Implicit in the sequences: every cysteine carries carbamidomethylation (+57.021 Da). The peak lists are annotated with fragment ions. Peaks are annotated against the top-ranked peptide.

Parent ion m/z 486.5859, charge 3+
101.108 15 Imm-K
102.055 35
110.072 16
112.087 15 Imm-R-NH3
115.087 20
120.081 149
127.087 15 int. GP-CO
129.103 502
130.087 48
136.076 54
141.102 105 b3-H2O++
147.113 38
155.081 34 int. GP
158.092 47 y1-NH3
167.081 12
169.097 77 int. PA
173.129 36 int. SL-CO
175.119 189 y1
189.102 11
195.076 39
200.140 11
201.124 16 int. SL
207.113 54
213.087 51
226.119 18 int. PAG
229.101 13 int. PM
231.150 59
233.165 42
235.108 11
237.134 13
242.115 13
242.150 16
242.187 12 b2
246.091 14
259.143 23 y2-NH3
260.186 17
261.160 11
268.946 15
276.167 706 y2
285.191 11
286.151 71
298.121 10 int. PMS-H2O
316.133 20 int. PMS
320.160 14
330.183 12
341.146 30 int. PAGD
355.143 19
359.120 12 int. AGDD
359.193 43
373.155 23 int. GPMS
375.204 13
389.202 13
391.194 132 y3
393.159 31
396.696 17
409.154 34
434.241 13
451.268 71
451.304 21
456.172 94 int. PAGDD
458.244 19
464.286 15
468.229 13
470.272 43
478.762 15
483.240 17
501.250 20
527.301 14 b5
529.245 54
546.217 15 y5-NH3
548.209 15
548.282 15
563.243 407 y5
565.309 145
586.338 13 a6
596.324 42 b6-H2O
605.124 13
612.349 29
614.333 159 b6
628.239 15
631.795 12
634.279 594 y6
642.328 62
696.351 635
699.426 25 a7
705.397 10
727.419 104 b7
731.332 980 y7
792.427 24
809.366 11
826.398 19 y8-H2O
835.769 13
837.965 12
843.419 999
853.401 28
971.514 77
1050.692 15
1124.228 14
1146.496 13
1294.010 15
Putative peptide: IKGPMSLPAGDDTR
Certainty: very strong, 99%
Mods: none | Monoisotopic mass: 1456.7344 Da | Explained intensity: 50% | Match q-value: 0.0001 | Source protein: N-acetyltransferase domain-containing protein (FUT82_12740, A0A0B7GXI5) | Location: 122-135
Probable co-eluting peptide: KFMNYLR, charge 2, m/z 486.26; its peaks: y3 451.268, y4 565.309, y5 696.351, y6 843.419

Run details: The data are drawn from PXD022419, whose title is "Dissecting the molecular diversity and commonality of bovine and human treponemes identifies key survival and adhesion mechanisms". Experimental condition: organism: Treponema phagedenis; material: cell pellet. The peptides come from proteins digested with trypsin. Tandem mass spectra were obtained on Q Exactive.